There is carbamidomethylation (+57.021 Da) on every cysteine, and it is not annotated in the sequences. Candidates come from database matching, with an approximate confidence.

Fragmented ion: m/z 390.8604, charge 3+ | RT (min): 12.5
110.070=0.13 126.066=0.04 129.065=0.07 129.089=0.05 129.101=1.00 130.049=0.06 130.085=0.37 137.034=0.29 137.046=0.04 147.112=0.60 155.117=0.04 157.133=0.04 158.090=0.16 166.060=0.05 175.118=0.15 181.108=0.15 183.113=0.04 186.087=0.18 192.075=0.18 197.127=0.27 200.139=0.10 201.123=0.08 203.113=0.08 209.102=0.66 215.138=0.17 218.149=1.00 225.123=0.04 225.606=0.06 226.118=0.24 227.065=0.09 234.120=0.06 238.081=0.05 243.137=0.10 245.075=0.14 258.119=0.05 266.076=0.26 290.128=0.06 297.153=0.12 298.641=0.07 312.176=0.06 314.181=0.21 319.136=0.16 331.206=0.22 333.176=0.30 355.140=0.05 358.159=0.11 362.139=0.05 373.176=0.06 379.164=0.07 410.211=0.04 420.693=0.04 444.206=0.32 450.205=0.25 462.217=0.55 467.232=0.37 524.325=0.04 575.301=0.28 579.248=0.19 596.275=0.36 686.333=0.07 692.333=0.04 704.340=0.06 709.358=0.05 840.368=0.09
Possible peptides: no peptide assigned

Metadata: Digested with trypsin. Instrument and fragmentation method: Orbitrap Exploris 480, HCD.